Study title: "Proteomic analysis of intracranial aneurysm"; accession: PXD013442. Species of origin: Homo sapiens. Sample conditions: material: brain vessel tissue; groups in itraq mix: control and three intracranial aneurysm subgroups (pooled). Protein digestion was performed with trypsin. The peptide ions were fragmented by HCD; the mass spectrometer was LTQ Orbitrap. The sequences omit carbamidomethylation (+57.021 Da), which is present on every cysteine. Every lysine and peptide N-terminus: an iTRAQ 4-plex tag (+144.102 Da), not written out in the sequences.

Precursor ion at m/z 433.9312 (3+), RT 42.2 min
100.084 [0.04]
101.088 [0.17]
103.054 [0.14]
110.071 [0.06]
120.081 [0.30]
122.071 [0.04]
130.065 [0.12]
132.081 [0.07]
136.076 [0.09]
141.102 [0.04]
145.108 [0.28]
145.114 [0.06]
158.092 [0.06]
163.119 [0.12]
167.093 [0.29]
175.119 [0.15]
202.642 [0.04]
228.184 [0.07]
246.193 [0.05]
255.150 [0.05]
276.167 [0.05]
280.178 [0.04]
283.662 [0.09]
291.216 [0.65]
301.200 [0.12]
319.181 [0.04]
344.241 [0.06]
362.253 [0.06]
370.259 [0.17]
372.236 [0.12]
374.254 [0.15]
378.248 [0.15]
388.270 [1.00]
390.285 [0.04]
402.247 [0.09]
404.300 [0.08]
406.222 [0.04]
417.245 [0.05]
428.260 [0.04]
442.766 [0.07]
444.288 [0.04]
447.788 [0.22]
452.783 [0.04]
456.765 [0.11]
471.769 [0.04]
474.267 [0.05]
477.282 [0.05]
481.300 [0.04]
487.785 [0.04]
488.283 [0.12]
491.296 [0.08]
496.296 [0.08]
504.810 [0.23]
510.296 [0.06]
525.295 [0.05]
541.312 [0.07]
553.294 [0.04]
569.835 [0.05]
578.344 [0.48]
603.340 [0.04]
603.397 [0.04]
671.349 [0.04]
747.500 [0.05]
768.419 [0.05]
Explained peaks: 120.081 -> immonium F | 145.108 -> intact tag | 291.216 -> y1 | 370.259 -> y2-H2O | 374.254 -> y4 2+ | 388.270 -> y2 | 406.222 -> b2 | 428.260 -> prec-NH3 3+ | 447.788 -> y5 2+ | 456.765 -> b5 2+ | 496.296 -> y6-NH3 2+ | 504.810 -> y6 2+ | 525.295 -> a3 | 553.294 -> b3 | 747.500 -> y4
Putative peptide: FNFSKPK (confidence 98%)
PTMs: only the fixed ones
Chemical formula: C54[13C]9H98N13[15N]3O13
Calculated mass: 1298.7712 Da
Share of listed intensity explained: 46%
Bonds covered: 5 of 6
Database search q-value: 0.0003
Protein match: Neuroblast differentiation-associated protein AHNAK (AHNAK, Q09666)
Precursor neutral mass: 1298.772 Da